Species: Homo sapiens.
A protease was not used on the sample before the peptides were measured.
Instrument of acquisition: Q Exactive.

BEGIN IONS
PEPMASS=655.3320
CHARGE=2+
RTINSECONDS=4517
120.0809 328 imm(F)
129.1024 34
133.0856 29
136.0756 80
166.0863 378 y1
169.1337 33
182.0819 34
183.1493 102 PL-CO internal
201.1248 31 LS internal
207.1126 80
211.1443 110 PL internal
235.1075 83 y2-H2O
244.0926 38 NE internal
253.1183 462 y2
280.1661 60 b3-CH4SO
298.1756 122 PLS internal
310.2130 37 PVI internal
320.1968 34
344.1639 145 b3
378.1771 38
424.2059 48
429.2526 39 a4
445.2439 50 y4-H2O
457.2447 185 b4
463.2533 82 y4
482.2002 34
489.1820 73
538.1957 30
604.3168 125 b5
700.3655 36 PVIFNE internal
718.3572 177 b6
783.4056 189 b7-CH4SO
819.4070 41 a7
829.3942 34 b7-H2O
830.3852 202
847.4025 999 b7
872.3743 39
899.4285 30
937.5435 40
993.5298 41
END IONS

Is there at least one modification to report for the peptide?
Yes, the peptide bears oxidation on M1.

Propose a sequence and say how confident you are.
M[Oxidation]PVIFNEPLSF (99%)

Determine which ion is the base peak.
The ion observed at m/z 847.4025 is b7. It represents the first 7 residues (MPVIFNE), charge 1+.

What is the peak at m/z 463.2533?
The signal at m/z 463.2533 is annotated y4: the last 4 residues (PLSF), charge 1+.